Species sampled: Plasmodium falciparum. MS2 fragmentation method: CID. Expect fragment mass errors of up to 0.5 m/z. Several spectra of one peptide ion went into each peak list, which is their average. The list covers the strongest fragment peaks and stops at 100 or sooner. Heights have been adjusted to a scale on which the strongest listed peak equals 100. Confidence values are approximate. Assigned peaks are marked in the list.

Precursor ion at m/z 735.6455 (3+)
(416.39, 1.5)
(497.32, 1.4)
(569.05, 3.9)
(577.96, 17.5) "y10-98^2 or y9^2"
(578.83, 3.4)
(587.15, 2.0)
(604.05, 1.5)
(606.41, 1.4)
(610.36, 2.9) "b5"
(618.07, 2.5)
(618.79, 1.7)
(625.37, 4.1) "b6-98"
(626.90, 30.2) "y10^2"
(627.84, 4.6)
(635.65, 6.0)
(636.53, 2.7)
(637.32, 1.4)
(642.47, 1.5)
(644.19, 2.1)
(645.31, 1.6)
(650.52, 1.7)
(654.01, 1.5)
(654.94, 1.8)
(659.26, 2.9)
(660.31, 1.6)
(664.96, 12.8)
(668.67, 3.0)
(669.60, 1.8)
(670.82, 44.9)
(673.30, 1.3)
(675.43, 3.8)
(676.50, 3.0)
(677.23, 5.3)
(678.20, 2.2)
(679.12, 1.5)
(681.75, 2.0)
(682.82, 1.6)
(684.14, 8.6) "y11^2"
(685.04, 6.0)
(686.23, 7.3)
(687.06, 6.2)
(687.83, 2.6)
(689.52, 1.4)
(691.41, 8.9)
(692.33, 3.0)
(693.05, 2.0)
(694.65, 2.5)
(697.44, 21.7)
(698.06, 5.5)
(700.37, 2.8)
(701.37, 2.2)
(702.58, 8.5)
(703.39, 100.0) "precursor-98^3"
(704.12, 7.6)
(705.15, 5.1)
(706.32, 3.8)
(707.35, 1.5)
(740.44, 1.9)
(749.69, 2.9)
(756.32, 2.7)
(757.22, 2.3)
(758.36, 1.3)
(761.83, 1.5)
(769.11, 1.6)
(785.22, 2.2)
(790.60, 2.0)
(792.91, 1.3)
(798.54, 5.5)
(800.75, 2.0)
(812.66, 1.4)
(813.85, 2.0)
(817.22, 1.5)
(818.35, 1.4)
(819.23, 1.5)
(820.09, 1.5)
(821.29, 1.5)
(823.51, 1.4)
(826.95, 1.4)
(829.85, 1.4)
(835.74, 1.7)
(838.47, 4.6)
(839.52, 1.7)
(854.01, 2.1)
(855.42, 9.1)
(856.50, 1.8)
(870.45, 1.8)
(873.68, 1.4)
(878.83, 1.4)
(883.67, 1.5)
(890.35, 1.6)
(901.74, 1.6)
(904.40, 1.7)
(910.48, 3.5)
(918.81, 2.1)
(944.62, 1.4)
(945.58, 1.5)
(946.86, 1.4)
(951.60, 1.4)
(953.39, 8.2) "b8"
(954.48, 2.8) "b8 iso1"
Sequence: S(ph)NSKIIDDPNNS(ph)DNDIKR (possible); else SNS(ph)KIIDDPNNS(ph)DNDIKR (possible)
These differ only in where the modification sits.